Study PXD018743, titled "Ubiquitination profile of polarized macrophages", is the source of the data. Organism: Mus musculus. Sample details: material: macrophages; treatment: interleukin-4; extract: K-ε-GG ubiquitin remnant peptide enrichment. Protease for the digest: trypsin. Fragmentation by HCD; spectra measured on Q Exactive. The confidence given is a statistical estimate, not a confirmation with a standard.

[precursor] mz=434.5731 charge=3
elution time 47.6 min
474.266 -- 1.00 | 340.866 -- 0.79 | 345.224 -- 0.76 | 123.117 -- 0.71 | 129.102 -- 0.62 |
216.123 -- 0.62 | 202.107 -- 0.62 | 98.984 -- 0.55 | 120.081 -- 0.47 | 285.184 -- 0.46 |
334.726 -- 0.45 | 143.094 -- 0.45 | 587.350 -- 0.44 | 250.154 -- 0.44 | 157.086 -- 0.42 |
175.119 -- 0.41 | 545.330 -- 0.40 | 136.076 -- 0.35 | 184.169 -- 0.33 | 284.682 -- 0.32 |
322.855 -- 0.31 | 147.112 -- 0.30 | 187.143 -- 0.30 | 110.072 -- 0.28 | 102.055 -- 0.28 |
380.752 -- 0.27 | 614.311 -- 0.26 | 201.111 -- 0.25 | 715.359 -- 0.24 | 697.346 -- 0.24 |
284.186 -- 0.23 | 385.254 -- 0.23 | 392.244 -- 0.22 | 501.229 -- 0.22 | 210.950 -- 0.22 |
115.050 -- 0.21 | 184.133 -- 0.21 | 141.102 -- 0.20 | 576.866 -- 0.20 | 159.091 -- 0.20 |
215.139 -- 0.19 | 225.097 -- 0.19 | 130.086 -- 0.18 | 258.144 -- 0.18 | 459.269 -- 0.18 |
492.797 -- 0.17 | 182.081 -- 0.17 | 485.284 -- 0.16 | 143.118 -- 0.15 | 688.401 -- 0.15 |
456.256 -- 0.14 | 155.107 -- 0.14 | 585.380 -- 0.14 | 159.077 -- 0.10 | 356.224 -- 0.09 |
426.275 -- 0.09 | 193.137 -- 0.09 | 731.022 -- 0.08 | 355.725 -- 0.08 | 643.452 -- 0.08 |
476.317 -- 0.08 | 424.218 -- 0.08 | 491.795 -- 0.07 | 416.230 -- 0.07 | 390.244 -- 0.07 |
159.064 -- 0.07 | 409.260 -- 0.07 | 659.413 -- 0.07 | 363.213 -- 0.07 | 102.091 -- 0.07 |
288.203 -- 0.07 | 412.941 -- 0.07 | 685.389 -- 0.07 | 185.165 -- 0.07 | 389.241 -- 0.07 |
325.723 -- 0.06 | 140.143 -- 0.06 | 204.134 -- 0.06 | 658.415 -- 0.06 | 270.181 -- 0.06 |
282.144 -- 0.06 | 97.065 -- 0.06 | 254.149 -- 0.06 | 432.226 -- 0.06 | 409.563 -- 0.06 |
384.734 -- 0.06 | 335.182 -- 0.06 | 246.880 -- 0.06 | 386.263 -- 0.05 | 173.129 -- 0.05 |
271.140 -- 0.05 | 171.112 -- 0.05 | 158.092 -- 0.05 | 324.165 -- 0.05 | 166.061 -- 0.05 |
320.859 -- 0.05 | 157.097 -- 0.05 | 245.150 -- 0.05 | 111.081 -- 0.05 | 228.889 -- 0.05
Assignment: K(gg)EELTLEGIR (firm, 99%)
Modifications: a diglycine remnant of ubiquitin on K1; Mass error: -0.9 ppm; Share of listed intensity explained: 21%; Protein match: Eukaryotic initiation factor 4A-I (Eif4a1, P60843); Position in protein: 238-247; Order taken from the database: K1-E3
Interpreted peaks:
E immonium 102.055
y1-NH3 158.092
y1 175.119
y2 288.203
y3 345.224
y4-H2O 456.256
y4 474.266
b3 501.229
y5 587.350
b4 614.311
y6 688.401
b5-H2O 697.346
b5 715.359